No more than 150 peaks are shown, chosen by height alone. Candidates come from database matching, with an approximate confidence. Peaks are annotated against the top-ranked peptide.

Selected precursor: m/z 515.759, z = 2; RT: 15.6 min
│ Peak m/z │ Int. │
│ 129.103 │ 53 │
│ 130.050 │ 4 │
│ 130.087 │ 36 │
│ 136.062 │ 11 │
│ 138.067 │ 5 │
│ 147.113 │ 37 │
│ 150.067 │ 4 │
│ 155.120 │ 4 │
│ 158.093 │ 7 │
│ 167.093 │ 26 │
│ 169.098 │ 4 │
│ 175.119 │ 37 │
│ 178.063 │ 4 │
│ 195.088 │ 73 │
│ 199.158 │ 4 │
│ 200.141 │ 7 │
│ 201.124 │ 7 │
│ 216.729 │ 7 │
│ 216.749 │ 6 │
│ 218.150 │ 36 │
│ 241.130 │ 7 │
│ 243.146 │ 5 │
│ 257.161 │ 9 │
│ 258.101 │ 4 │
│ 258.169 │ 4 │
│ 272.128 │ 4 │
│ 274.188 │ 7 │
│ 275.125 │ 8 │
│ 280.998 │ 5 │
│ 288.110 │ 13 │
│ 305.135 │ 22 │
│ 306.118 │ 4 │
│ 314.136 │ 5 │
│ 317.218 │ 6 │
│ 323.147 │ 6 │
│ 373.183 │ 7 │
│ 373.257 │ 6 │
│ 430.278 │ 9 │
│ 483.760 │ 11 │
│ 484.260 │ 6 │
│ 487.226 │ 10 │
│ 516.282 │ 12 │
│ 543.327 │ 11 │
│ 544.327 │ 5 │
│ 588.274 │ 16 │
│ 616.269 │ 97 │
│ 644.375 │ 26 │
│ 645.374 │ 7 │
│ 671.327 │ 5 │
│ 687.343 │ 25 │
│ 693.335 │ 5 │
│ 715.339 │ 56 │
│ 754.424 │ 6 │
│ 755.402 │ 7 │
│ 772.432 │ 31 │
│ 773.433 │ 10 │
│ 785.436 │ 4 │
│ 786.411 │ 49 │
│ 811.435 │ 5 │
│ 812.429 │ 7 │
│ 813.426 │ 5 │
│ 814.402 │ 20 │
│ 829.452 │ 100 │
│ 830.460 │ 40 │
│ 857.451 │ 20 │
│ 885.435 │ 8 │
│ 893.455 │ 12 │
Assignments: 175.119 is y1 | 274.188 is y2 | 373.257 is y3 | 893.455 is y8 | 195.088 is b2 | 323.147 is b3 | 158.093 is y1-17 | 257.161 is y2-17 | 543.327 is y5-64 | 644.375 is y6-64 | 772.432 is y7-64 | 829.452 is y8-64 | 305.135 is b3-18 | 306.118 is b3-17 | 693.335 is b7-64 | 167.093 is a2 | 483.760 is prec-64^2 | 484.260 is prec-64^2 13C | 544.327 is y5-64 13C | 645.374 is y6-64 13C | 773.433 is y7-64 13C | 830.460 is y8-64 13C
First choice: HGQTSM[Oxidation]VVR [0.99]
Modifications: oxidation on M6 | Elemental formula: C41H71N15O14S | Monoisotopic mass: 1029.5026 Da | Share of listed intensity explained: 41% | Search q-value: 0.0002 | Species: Proteus mirabilis | Observed mass: 1029.503 Da | Residues whose order the peaks leave open: T4-M6
Apparently also in the isolation window: TRDNEVVAK/2 at m/z 516.28, with 147.113 is y1 | 218.150 is y2 | 317.218 is y3 | 373.183 is b3 | 487.226 is b4 | 616.269 is b5 | 715.339 is b6

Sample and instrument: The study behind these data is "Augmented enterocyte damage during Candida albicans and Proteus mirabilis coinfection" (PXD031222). Organisms in this study: Candida albicans and Proteus mirabilis HI4320. Protease used: trypsin. These spectra were measured on Q Exactive HF.